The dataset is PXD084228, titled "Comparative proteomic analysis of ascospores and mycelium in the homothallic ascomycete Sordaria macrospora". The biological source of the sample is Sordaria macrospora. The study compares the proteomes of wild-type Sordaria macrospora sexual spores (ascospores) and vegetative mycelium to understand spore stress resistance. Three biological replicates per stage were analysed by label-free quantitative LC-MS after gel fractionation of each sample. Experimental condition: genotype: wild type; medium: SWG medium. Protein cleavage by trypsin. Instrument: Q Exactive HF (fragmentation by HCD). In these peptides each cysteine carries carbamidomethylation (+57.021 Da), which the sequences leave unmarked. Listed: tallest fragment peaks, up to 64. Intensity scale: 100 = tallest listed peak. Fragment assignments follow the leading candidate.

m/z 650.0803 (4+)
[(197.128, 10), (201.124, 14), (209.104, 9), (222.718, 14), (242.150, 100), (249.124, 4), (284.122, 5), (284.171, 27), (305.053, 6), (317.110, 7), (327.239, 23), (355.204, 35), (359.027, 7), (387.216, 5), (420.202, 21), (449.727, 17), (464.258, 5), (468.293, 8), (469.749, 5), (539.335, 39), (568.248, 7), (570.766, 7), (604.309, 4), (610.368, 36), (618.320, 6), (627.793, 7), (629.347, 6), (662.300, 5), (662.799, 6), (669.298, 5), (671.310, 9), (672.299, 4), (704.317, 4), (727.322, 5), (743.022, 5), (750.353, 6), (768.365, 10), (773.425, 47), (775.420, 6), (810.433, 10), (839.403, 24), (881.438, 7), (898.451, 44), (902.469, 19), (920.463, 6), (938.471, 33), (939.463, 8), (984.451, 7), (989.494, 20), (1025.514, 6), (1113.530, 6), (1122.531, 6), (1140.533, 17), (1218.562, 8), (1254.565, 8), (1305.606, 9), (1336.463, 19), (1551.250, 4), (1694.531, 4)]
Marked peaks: 242.150: b(3) | 773.425: y(7) | 898.451: y(17)-17(2+) | 539.335: y(5) | 610.368: y(6) | 355.204: y(3) | 284.171: y(2) | 839.403: b(17)-18(2+) | 989.494: y(9) | 902.469: y(8) | 201.124: int(TV) | 209.104: int(AH) | 1305.606: y(12) | 1218.562: y(11) | 468.293: y(4) | 317.110: int(SDN) | 568.248: int(PEGFH) | 1113.530: b(22)-17(2+) | 284.122: int(PEG) | 387.216: y(7)(2+) | 669.298: int(PEGFHT)
Peptide: LGALPEGFHTVAVSDNSEYAAIAHK [90%]
Elemental formula: C116H177N31O37; Calculated monoisotopic mass: 2596.2922 Da; Error: -0.0 ppm; Intensity explained: 59%; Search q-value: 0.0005; Protein: GMP synthase [glutamine-hydrolyzing] (SMACR_09163, A0A8S8ZY63); Location: 151-175; Precursor neutral mass: 2596.292 Da